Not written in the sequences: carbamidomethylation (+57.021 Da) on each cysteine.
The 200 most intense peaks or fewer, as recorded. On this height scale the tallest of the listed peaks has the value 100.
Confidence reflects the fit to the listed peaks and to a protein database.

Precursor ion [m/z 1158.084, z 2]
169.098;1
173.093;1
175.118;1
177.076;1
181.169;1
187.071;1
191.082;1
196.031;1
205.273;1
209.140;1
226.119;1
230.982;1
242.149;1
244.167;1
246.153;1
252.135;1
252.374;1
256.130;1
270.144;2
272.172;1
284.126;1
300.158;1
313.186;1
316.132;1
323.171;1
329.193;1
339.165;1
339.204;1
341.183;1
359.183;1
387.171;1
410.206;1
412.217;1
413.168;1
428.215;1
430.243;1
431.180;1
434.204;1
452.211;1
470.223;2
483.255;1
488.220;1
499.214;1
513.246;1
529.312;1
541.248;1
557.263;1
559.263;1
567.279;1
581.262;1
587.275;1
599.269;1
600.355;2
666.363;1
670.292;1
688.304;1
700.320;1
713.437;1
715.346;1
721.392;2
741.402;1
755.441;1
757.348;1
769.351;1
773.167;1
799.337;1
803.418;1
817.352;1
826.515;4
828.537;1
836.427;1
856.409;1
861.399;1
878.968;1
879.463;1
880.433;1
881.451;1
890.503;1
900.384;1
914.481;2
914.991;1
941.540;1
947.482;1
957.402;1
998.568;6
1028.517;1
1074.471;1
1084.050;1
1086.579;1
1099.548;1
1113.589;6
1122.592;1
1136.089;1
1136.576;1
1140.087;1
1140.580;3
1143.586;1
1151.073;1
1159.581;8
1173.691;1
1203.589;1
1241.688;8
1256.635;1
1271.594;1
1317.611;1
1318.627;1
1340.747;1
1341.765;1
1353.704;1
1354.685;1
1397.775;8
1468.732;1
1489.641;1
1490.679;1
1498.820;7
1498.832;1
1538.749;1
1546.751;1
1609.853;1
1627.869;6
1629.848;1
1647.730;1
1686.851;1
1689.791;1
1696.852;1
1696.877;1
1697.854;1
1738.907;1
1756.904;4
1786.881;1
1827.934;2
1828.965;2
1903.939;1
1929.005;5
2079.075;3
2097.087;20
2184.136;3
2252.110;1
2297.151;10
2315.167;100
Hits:
1. MSPATAEETGVKDGDLLAVTGPR - very high
Modified residues: none | Molecular formula: C97H163N27O36S | Monoisotopic mass: 2314.1475 Da | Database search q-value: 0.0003 | Protein's organism: Streptomyces rimosus | Neutral mass: 2314.153 Da | Order not shown by the fragments: none
Labelled peaks: p at 2315.167, y(21) at 2097.087, y(14) at 1397.775, y(12) at 1241.688, y(15) at 1498.820, y(11) at 1113.589, y(16) at 1627.869, y(10) at 998.568, y(19) at 1929.005, y(17) at 1756.904, y(8) at 826.515, y(21)-H2O at 2079.075, y(22) at 2184.136, PATAE internal at 470.223, y(18) at 1827.934, y(18)++ at 914.481, y(6) at 600.355, PAT internal at 270.144, y(4) at 430.243, a(2) at 191.082, y(13) at 1340.747, b(6)-H2O at 541.248, PAT-H2O internal at 252.135, y(3) at 329.193, y(5) at 529.312, b(7) at 688.304, y(1) at 175.118, b(6) at 559.263, b(7)-H2O at 670.292, PATA internal at 341.183, b(13) at 1317.611, PA internal at 169.098, PATAEE internal at 599.269, y(17)-H2O at 1738.907, TAEE internal at 431.180, b(4) at 387.171, b(8)-H2O at 799.337, y(2) at 272.172, b(11) at 1074.471, y(7) at 713.437, b(15) at 1489.641, b(18) at 1786.881, b(3) at 316.132, b(8) at 817.352, b(5) at 488.220, y(17)++ at 878.968, SPA internal at 256.130, y(9) at 941.540, y(16)-H2O at 1609.853, y(22)-NH3++ at 1084.050, b(10)-H2O at 957.402, y(15)-NH3++ at 741.402, b(9)-H2O at 900.384, AT internal at 173.093

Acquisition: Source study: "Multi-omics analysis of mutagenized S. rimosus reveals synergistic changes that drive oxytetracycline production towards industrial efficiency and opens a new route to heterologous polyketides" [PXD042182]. Derived from Streptomyces rimosus subsp. rimosus. Experimental condition: material: cells. Enzyme used for proteolysis: trypsin. The mass spectrometer was Q Exactive HF. The software merged each recognised isotope cluster into one peak at charge 1.